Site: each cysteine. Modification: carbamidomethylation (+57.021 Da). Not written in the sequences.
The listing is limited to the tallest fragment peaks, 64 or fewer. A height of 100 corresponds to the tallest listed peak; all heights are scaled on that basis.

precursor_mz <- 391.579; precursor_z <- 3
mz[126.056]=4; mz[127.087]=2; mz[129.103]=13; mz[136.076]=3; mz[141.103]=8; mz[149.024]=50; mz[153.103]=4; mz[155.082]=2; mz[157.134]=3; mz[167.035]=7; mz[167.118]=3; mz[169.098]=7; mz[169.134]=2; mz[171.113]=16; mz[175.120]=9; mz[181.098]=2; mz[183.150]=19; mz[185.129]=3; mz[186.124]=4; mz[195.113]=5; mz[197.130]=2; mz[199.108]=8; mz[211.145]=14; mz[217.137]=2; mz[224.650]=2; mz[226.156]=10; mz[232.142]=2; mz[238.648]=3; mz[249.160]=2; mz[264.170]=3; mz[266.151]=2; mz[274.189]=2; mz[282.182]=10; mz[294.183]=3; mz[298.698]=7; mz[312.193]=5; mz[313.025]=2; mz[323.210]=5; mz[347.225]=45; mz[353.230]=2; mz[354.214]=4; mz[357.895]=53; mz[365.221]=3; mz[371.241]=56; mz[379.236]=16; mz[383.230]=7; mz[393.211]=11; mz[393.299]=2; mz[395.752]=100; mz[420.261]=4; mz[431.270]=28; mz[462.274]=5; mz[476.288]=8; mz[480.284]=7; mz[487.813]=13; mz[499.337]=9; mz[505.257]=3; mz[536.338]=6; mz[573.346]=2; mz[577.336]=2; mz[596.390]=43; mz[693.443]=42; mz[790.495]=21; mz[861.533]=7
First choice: TPLAPPPKPVR
Conf.: secure
Mods: none | Elemental formula: C55H93N15O13 | Calculated monoisotopic mass: 1171.7077 Da | Share of listed intensity explained: 85% | Protein match: RalBP1-associated Eps domain-containing protein 1 (REPS1, Q96D71) | Position in protein: 694-704 | Organism: Homo sapiens | Measured neutral mass: 1171.715 Da | Order not fixed by the main ion series: none
Peak identities:
mz[126.056]=4 "?"; mz[127.087]=2 "?"; mz[129.103]=13 "?"; mz[136.076]=3 "?"; mz[141.103]=8 "int AP-CO"; mz[149.024]=50 "?"; mz[153.103]=4 "?"; mz[155.082]=2 "?"; mz[157.134]=3 "int LA-CO"; mz[167.035]=7 "?"; mz[167.118]=3 "int PP-CO"; mz[169.098]=7 "int AP"; mz[169.134]=2 "int PV-CO"; mz[171.113]=16 "a2"; mz[175.120]=9 "y1"; mz[181.098]=2 "b2-H2O"; mz[183.150]=19 "int PL-CO"; mz[185.129]=3 "int LA"; mz[186.124]=4 "y3²⁺"; mz[195.113]=5 "int PP"; mz[197.130]=2 "int PV"; mz[199.108]=8 "b2"; mz[211.145]=14 "int PL"; mz[217.137]=2 "?"; mz[224.650]=2 "?"; mz[226.156]=10 "int PK"; mz[232.142]=2 "?"; mz[238.648]=3 "?"; mz[249.160]=2 "?"; mz[264.170]=3 "?"; mz[266.151]=2 "int APP"; mz[274.189]=2 "y2"; mz[282.182]=10 "int PLA"; mz[294.183]=3 "b3-H2O"; mz[298.698]=7 "y5²⁺"; mz[312.193]=5 "b3"; mz[313.025]=2 "?"; mz[323.210]=5 "int PPK"; mz[347.225]=45 "y6²⁺"; mz[353.230]=2 "y3-H2O"; mz[354.214]=4 "y3-NH3"; mz[357.895]=53 "y10³⁺"; mz[365.221]=3 "b4-H2O"; mz[371.241]=56 "y3"; mz[379.236]=16 "int PLAP"; mz[383.230]=7 "b4"; mz[393.211]=11 "?"; mz[393.299]=2 "?"; mz[395.752]=100 "y7²⁺"; mz[420.261]=4 "int PPPK"; mz[431.270]=28 "y8²⁺"; mz[462.274]=5 "b5-H2O"; mz[476.288]=8 "int PLAPP"; mz[480.284]=7 "b5"; mz[487.813]=13 "y9²⁺"; mz[499.337]=9 "y4"; mz[505.257]=3 "?"; mz[536.338]=6 "y10²⁺"; mz[573.346]=2 "int PLAPPP"; mz[577.336]=2 "b6"; mz[596.390]=43 "y5"; mz[693.443]=42 "y6"; mz[790.495]=21 "y7"; mz[861.533]=7 "y8"

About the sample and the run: organism=Homo sapiens. Note that fragmentation was by HCD.